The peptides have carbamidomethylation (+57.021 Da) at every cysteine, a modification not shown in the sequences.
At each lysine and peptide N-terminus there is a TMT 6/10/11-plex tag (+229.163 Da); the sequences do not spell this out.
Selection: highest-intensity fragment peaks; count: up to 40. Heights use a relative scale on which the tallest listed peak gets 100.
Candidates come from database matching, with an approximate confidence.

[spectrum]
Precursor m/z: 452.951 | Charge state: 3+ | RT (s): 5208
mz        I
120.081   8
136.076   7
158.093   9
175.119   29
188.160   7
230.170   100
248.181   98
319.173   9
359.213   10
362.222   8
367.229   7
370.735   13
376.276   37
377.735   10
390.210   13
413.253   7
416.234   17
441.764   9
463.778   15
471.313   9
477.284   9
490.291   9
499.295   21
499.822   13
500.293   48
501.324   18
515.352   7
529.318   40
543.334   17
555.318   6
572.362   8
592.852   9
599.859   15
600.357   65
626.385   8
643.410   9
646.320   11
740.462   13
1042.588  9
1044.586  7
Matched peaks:
y1 +K	376.276
y6(2+)	471.313
y7(2+) +G	499.822
b1 +E	359.213
b2 +G	416.234
b3 +L	529.318
b4 +A	600.357
y2-NH3	515.352
y3-NH3	643.410
y4-NH3	740.462
y4-NH3(2+)	370.735
a3	501.324
a4	572.362
cleaved tag	230.170
Sequence: EGLAPQRK, 98%
Formula: C54[13C]8H107N15[15N]2O16; Calculated monoisotopic mass: 1355.8291 Da; Matched intensity: 47%; From protein: Bromodomain adjacent to zinc finger domain protein 2A (BAZ2A, Q9UIF9); Residues: 1571-1578; Neutral mass: 1355.831 Da

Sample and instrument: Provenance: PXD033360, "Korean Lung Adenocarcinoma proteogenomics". Sample origin: Homo sapiens. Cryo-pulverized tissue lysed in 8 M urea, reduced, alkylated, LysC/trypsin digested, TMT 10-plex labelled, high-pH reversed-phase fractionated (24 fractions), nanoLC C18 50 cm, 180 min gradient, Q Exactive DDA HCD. Experimental condition: material: lung tissue; clinical group: never-smoker lung adenocarcinoma without EGFR or ALK alteration; extract: tryptic peptides, high-pH reversed-phase fraction, global proteome; fraction: 22. The digesting enzyme was trypsin. Instrument: Q Exactive (fragmentation by HCD).